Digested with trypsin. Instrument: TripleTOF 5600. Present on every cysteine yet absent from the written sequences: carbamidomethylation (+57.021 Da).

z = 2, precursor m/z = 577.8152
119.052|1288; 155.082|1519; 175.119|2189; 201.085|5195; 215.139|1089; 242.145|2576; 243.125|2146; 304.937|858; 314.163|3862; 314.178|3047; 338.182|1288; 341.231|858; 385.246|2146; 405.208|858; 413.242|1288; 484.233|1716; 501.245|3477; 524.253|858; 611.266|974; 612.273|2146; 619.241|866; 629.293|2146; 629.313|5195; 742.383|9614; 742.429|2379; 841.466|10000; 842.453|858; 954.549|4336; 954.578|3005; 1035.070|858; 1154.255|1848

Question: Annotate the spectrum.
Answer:
- y1, 175.119
- y2, 338.182
- y3, 501.245
- y4, 629.313
- y5, 742.383
- y6, 841.466
- y7, 954.549
- b2, 201.085
- b4, 413.242
- y4-NH3, 612.273
- a4, 385.246

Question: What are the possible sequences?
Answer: AEIVLQYYR, almost certain, 99%

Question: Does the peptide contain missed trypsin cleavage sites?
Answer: Missed sites: 0.

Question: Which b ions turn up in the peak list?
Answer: b2 and b4.